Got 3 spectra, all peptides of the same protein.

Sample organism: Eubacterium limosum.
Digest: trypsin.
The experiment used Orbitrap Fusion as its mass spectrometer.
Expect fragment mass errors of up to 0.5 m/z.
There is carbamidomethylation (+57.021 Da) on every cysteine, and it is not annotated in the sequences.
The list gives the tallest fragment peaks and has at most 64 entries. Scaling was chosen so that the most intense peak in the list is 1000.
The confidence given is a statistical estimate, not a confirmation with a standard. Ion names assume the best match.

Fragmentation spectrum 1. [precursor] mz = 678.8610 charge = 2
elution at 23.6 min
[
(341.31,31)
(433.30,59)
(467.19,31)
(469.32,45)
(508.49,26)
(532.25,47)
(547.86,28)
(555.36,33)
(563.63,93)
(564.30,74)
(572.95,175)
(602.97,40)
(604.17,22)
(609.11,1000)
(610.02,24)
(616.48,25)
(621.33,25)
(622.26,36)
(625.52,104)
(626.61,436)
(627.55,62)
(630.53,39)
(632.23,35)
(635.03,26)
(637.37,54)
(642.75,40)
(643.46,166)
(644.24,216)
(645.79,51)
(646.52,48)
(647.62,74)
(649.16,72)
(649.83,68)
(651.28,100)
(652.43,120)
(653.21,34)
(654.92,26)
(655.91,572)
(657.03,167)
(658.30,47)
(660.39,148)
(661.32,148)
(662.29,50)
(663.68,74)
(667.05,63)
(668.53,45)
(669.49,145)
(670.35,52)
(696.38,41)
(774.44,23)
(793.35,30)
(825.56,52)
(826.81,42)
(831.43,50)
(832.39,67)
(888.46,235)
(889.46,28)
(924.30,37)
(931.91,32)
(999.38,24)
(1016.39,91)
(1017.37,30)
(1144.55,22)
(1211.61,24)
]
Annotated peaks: 433.30 is y4 | 532.25 is y5 | 774.44 is y7 | 831.43 is y8 | 888.46 is y9 | 1016.39 is y10 | 1144.55 is y11 | 572.95 is y11^2 | 341.31 is b3 | 469.32 is b4 | 696.38 is b7 | 825.56 is b8 | 643.46 is y6-18 | 644.24 is y6-17 | 889.46 is y9 13C | 1017.37 is y10 13C
Ranking:
#1 LVQQGGIEVDGNK [99%]

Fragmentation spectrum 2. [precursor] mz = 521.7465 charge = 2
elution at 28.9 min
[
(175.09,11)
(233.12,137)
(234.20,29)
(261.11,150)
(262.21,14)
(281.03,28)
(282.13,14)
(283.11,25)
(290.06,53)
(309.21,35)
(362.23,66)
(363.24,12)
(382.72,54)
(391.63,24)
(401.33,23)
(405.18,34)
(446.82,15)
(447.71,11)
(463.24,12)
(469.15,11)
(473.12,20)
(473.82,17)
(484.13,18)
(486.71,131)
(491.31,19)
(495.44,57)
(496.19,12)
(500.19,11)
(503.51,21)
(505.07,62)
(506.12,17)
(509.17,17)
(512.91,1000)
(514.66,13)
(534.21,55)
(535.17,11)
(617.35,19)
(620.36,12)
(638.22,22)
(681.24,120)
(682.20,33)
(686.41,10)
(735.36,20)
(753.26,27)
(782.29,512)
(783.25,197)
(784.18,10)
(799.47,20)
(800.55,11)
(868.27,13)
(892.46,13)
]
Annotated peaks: 290.06 is y2 | 405.18 is y3 | 534.21 is y4 | 681.24 is y5 | 782.29 is y6 | 391.63 is y6^2 | 261.11 is b2 | 362.23 is b3 | 638.22 is b5 | 753.26 is b6 | 735.36 is b6-18 | 233.12 is a2 | 512.91 is precursor-18^2 | 363.24 is b3 13C | 535.17 is y4 13C | 682.20 is y5 13C | 783.25 is y6 13C
Ranking:
#1 FLTFEDDR [99%]

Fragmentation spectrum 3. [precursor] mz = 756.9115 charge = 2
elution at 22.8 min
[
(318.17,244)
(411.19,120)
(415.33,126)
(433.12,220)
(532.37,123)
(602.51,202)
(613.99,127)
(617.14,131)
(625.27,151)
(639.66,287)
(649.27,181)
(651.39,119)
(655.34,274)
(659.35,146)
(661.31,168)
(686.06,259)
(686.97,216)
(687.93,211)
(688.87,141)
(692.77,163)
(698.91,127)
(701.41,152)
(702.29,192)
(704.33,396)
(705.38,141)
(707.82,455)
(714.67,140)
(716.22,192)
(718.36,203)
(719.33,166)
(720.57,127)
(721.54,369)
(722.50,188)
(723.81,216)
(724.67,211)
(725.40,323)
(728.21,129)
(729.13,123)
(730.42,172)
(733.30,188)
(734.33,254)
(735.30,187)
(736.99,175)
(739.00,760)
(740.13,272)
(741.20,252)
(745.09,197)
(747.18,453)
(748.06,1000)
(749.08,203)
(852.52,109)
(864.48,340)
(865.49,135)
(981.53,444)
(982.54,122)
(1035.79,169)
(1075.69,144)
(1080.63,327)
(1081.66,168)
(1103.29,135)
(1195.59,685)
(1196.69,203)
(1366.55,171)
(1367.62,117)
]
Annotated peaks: 318.17 is y3 | 433.12 is y4 | 532.37 is y5 | 661.31 is y6 | 625.27 is b5 | 852.52 is b8 | 981.53 is b9 | 1080.63 is b10 | 1195.59 is b11 | 1366.55 is b13 | 748.06 is precursor-18^2 | 982.54 is b9 13C | 1081.66 is b10 13C | 1196.69 is b11 13C | 1367.62 is b13 13C
Ranking:
#1 RLVQQGGIEVDGNK [99%]

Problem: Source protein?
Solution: Tyrosine--tRNA ligase (tyrS, A0ABT5USK4).

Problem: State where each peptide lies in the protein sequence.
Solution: FLTFEDDR (109-116), RLVQQGGIEVDGNK (362-375), LVQQGGIEVDGNK (363-375).

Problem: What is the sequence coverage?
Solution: Together they cover 22 out of 408 residues (5%).